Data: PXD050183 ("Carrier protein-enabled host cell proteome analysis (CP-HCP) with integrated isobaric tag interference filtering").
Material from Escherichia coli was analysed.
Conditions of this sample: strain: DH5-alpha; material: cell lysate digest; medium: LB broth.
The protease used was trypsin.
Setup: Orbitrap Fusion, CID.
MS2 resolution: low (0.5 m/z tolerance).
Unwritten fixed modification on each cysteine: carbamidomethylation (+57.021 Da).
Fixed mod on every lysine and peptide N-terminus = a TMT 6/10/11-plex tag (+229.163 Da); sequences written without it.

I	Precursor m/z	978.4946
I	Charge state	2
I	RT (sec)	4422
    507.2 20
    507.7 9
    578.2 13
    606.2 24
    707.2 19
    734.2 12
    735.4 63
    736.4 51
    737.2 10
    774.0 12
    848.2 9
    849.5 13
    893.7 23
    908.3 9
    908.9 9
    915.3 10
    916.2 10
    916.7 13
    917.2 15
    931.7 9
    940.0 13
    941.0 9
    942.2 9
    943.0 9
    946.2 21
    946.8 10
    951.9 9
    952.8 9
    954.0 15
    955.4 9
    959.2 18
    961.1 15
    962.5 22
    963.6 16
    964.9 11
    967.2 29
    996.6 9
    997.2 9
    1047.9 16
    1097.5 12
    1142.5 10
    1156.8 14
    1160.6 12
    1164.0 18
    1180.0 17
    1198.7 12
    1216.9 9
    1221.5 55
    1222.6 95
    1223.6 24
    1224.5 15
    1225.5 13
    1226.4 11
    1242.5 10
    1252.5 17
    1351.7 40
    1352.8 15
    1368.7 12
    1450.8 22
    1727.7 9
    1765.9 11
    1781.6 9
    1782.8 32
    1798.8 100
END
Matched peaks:
507.2	b3
606.2	b4
735.4	b5
1221.5	y10
1351.7	b10
1352.8	b10 isotope
Suggested sequence: GGYVEPEYVQAMLDR
Probability correct: 99%
Modifications: only the fixed ones; Error: +4.3 ppm; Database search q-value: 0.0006; Source protein: PTS system mannitol-specific EIICBA component (mtlA, P00550); Protein positions: 524-538; Species: Escherichia coli; Observed mass: 1954.975 Da; Residues the ladder does not order: G1-Y3, P6-Q10, A11-R15